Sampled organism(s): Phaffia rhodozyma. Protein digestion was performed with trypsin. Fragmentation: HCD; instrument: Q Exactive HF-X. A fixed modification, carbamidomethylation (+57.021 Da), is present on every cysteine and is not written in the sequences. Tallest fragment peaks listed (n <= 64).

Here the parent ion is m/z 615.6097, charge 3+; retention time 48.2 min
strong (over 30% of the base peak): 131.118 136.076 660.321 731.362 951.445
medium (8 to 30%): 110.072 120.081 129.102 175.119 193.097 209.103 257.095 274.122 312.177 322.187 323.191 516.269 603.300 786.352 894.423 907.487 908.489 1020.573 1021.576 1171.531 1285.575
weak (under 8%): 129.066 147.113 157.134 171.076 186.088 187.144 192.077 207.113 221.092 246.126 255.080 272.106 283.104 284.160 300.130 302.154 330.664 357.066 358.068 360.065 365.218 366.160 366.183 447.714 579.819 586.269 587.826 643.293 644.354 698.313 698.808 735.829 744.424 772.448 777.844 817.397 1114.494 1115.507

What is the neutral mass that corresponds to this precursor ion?
1843.807 Da, from (m/z − 1.00728) × 3.

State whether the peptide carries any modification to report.
The answer is no.

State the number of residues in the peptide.
It contains 17 residues.

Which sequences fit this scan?
LCTGQNGYGYAGSGFHR
Posterior probability: 99%

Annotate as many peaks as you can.
110.072 is imm. H, 120.081 is imm. F, 129.066 is internal-AG, 136.076 is imm. Y, 175.119 is y1, 186.088 is internal-GQ, 193.097 is internal-GY-CO, 221.092 is internal-GY, 246.126 is a2, 274.122 is b2, 300.130 is internal-GQN, 302.154 is y5++, 312.177 is y2, 330.664 is y6++, 366.183 is y7++, 447.714 is y8++, 516.269 is y4, 586.269 is y11++, 603.300 is y5, 643.293 is y12++, 660.321 is y6, 698.313 is y13-H2O++, 698.808 is y13-NH3++, 731.362 is y7, 735.829 is y14++, 777.844 is y15-NH3++, 786.352 is y15++, 894.423 is y8, 951.445 is y9, 1171.531 is y11, 1285.575 is y12

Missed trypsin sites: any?
No missed sites.

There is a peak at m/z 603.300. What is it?
m/z 603.300 is y5: the last 5 residues (SGFHR), charge 1+.

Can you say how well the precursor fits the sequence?
Theoretical m/z = 615.6093, thus error = +0.7 ppm.

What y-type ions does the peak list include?
y1, y2, y4, y5, y6, y7, y8, y9, y11, y12, y14 and y15.